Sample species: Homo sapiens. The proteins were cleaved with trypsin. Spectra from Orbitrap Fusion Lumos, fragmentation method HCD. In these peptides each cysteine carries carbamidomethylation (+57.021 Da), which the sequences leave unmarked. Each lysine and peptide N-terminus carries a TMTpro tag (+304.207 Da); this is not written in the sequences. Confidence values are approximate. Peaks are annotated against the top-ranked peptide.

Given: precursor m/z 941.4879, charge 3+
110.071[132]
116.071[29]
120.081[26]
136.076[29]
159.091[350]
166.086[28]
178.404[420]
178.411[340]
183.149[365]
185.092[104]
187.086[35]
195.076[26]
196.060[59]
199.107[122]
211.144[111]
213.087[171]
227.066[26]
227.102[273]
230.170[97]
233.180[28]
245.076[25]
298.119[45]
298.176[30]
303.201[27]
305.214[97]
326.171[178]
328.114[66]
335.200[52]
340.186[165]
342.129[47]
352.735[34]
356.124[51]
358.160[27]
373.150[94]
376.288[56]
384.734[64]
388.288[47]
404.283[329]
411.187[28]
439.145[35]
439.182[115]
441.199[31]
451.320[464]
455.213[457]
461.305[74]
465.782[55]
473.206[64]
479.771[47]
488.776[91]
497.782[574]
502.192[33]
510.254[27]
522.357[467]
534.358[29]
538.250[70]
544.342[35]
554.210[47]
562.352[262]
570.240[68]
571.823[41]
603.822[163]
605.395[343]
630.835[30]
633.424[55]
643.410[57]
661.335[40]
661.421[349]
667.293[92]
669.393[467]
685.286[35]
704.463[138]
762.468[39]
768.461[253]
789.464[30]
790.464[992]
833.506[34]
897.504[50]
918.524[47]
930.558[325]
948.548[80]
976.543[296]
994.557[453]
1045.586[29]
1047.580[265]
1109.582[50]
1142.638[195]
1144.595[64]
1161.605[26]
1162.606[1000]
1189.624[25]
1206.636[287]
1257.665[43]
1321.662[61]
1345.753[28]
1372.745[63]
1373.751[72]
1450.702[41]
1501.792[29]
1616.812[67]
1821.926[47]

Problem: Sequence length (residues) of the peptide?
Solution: The peptide is 20 residues long.

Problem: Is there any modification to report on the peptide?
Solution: Yes, modified as follows: oxidation on M18.

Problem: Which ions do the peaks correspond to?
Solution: y1+ 451.320; y2+ 522.357; y3+ 669.393; y3++ 335.200; y4+ 768.461; y4++ 384.734; y5+ 897.504; y6+ 994.557; y6++ 497.782; y7+ 1109.582; y8+ 1206.636; y8++ 603.822; y9+ 1321.662; y9++ 661.335; y10+ 1450.702; b1+ 404.283; b2+ 461.305; b3+ 562.352; b4+ 661.421; b5+ 790.464; b6+ 976.543; b7+ 1047.580; b8+ 1162.606; b10+ 1372.745; b11+ 1501.792; b12+ 1616.812; y3-CH4SO+ 605.395; y3-CH4SO++ 303.201; y4-CH4SO+ 704.463; y4-CH4SO++ 352.735; y5-CH4SO+ 833.506; y6-CH4SO+ 930.558; y6-CH4SO++ 465.782; y6-H2O++ 488.776; y7-CH4SO+ 1045.586; y8-CH4SO+ 1142.638; y8-CH4SO++ 571.823; y9-CH4SO+ 1257.665; b3-H2O+ 544.342; b4-H2O+ 643.410; b8-H2O+ 1144.595; a1+ 376.288; a3+ 534.358; a4+ 633.424; a5+ 762.468; a6+ 948.548; PI-CO internal 183.149; DP-CO internal 185.092; PE-CO internal 199.107; PI internal 211.144; DP internal 213.087; ED-H2O internal 227.066; PE internal 227.102; ED internal 245.076; DPI internal 326.171; DPD internal 328.114; PIE internal 340.186; EDP internal 342.129; IED internal 358.160; WAD internal 373.150; PDPE internal 439.182; DPEV internal 441.199; DPIE internal 455.213; PEVM(+15.99) internal 473.206; EWAD internal 502.192; PDPEV internal 538.250; PIEDPD internal 667.293; PDPEVM(+15.99) internal 685.286; imm(W) 159.091; tag ion 305.214; b10+ iso1 1373.751

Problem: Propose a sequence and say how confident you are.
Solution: VGTVEWADPIEDPDPEVM(+15.99)AK
Probability: 99%

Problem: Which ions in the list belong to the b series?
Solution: b1, b2, b3, b4, b5, b6, b7, b8, b10, b11 and b12.

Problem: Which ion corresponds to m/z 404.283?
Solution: m/z 404.283 = b1+; the first residue (V), charge 1+.